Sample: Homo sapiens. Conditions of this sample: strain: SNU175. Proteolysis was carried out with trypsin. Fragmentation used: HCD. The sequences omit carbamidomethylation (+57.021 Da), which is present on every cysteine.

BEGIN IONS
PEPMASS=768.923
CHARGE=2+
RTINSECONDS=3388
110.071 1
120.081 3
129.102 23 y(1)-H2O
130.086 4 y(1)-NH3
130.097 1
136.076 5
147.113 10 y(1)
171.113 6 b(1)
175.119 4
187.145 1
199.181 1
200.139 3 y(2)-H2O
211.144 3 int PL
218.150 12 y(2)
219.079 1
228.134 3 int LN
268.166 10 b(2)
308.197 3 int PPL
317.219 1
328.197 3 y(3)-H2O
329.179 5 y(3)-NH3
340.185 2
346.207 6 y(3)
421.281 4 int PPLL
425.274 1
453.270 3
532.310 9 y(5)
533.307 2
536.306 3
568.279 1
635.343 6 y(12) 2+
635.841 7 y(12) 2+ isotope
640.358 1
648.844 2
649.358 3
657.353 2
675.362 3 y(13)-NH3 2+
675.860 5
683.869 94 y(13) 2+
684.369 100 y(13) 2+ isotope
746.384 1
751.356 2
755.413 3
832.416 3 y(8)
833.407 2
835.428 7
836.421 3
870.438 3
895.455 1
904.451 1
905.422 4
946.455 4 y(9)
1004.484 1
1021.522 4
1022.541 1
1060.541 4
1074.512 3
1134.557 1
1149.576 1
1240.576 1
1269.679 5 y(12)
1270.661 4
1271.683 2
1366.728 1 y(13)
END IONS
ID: [+42.0106]-KPPLLNNADSVQAK (prob. 98%)
Molecular formula: C67H113N19O22; Monoisotopic mass: 1535.8308 Da; Source protein: Poly [ADP-ribose] polymerase 1 (PARP1, P09874); Protein's organism: Homo sapiens